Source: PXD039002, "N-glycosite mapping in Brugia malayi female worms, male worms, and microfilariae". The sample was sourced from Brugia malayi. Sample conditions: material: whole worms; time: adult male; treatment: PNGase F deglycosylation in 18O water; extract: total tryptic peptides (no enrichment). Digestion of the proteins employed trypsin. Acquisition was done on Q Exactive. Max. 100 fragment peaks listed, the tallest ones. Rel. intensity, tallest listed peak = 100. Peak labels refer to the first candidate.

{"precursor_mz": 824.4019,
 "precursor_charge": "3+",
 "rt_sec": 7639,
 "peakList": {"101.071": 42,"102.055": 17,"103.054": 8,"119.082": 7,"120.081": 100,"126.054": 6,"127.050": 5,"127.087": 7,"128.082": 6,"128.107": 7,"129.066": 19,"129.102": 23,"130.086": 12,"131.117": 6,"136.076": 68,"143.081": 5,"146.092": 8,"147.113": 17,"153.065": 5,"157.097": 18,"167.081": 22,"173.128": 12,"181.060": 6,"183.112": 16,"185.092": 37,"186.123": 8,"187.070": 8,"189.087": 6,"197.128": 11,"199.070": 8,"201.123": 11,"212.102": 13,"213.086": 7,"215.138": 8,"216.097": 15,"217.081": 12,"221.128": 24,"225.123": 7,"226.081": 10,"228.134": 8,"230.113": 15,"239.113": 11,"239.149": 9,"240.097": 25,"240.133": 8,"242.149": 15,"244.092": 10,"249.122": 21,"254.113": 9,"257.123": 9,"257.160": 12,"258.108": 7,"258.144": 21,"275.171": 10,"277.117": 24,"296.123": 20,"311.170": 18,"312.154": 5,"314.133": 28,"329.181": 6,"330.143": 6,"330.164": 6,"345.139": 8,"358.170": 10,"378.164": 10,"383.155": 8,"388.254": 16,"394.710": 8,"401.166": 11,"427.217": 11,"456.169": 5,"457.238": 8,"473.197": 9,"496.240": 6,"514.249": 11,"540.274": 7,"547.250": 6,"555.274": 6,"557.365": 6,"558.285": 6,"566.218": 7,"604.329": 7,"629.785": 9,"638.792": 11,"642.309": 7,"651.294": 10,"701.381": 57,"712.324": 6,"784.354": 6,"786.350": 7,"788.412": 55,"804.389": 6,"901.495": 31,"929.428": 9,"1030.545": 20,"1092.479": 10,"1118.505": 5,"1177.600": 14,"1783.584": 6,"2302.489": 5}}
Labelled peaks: immonium F 120.081; immonium Y 136.076; y6+ 701.381; y7+ 788.412; immonium Q 101.071; SP internal 185.092; y8+ 901.495; PSE internal 314.133; EQ-H2O internal 240.097; FE internal 277.117; TF-CO internal 221.128; y1-H2O+ 129.102; SP-H2O internal 167.081; TF internal 249.122; y2-NH3+ 258.144; PSE-H2O internal 296.123; y9+ 1030.545; b3-H2O+ 311.170; SP-CO internal 157.097; immonium E 102.055; y1+ 147.113; y3+ 388.254; b2-H2O+ 183.112; TQ internal 230.113; LQ internal 242.149; TN internal 216.097; y10+ 1177.600; TQ-H2O internal 212.102; SE internal 217.081; y1-NH3+ 130.086; a2+ 173.128; y2-H2O+ 257.160; EISP internal 427.217; SPSE internal 401.166; b2+ 201.123; TQQ internal 358.170; y2+ 275.171; NE internal 244.092; NE-H2O internal 226.081; TFE internal 378.164; QQ internal 257.123; QTNE internal 473.197; b8+ 929.428; SE-H2O internal 199.070; b4+ 457.238; TNE internal 345.139; y7++ 394.710; EQ internal 258.108; y5+ 604.329; b5-H2O+ 540.274; b5+ 558.285; b3+ 329.181; SE-CO internal 189.087; PSELQ internal 555.274; EIS internal 330.164; b3-NH3+ 312.154
Call: VTQQTNEQYTTFEISPSELQK
Reliability: confident
Alternative assignments: n/a
PTMs: none; Molecular formula: C107H167N27O40; Monoisotopic mass: 2470.1864 Da; Backbone bonds with an ion: 14 of 20; Source protein: GMP reductase (bma-gmpr-1, A0A0K0JBQ6); Residues: 339-359; Measured neutral mass: 2470.184 Da